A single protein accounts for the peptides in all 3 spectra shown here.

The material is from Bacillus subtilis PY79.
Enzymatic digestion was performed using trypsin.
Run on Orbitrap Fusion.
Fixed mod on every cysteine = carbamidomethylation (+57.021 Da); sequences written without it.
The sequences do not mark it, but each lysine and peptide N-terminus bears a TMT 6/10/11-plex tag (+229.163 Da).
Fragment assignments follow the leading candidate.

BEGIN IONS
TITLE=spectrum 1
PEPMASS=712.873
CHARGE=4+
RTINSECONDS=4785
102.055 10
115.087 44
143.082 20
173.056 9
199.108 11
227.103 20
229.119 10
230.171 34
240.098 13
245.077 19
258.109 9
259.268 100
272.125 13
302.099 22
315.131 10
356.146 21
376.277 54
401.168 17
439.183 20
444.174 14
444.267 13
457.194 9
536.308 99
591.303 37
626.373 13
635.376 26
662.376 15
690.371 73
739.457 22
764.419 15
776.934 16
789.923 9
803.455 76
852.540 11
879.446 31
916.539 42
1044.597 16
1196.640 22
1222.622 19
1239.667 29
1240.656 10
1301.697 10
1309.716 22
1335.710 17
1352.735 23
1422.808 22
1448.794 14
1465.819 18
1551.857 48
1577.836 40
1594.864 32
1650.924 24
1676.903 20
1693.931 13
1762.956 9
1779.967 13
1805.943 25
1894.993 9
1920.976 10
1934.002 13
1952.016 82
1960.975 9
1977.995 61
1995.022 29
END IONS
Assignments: 102.055 -> immonium E, 230.171 -> cleaved tag, 356.146 -> int PEE, 376.277 -> y1, 444.267 -> b2, 457.194 -> int PEET, 536.308 -> y2, 591.303 -> b3, 626.373 -> b4-CH4SO, 635.376 -> y3, 662.376 -> a4, 690.371 -> b4, 739.457 -> b5-CH4SO, 764.419 -> y4, 803.455 -> b5, 852.540 -> b6-CH4SO, 879.446 -> y5, 916.539 -> b6, 1044.597 -> b7, 1301.697 -> b9, 1952.016 -> b15-H2O
Best candidate: VDM(ox)VLIQQEIPEETVDEVCK, probability 99%

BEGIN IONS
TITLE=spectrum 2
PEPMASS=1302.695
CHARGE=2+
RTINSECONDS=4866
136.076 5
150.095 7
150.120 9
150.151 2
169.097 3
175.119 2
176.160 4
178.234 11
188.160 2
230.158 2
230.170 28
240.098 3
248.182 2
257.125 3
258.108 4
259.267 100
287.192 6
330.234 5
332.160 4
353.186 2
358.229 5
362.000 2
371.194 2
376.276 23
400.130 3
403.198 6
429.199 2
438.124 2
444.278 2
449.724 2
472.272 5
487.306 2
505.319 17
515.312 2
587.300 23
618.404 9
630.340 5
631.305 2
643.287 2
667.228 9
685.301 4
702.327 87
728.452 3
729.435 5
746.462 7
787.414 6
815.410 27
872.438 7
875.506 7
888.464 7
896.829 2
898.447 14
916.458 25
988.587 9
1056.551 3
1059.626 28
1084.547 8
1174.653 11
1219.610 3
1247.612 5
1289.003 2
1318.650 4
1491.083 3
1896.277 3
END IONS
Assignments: 136.076 -> immonium Y, 169.097 -> int PA, 230.170 -> cleaved tag, 240.098 -> int EQ-H2O, 258.108 -> int EQ, 287.192 -> b1, 330.234 -> a2, 332.160 -> int PAY, 358.229 -> b2, 371.194 -> int LEQ, 376.276 -> y1, 403.198 -> int PAYA, 444.278 -> a3, 472.272 -> b3, 487.306 -> y2-H2O, 505.319 -> y2, 587.300 -> b4, 618.404 -> y3, 685.301 -> b5-NH3, 702.327 -> b5, 728.452 -> y4-H2O, 729.435 -> y4-NH3, 746.462 -> y4, 787.414 -> a6, 815.410 -> b6, 875.506 -> y5, 888.464 -> a7, 898.447 -> b7-H2O, 916.458 -> b7, 988.587 -> y6, 1056.551 -> a9, 1059.626 -> y7, 1084.547 -> b9, 1219.610 -> a10, 1247.612 -> b10, 1318.650 -> b11
Best candidate: GANDDITPAYALNALEQIEK, probability 99%

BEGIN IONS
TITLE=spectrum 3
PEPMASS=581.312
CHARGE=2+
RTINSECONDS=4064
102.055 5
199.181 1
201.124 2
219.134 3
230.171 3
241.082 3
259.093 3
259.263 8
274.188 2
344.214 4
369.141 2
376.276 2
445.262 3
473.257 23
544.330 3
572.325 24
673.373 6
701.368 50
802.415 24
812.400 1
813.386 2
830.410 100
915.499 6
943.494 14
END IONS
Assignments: 102.055 -> immonium E, 201.124 -> y2-H2O, 219.134 -> y2, 230.171 -> cleaved tag, 241.082 -> int EE-H2O, 259.093 -> int EE, 344.214 -> b1, 445.262 -> a2, 473.257 -> b2, 544.330 -> a3, 572.325 -> b3, 673.373 -> a4, 701.368 -> b4, 802.415 -> a5, 812.400 -> b5-H2O, 813.386 -> b5-NH3, 830.410 -> b5, 915.499 -> a6, 943.494 -> b6
Best candidate: NEVEELLS, probability 99%

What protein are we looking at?
Ribokinase (rbsK, P36945).

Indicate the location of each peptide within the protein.
GANDDITPAYALNALEQIEK (111-130), VDMVLIQQEIPEETVDEVCK (131-150), NEVEELLS (286-293).

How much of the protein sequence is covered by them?
Sequence coverage is 16% (48 of 293 residues).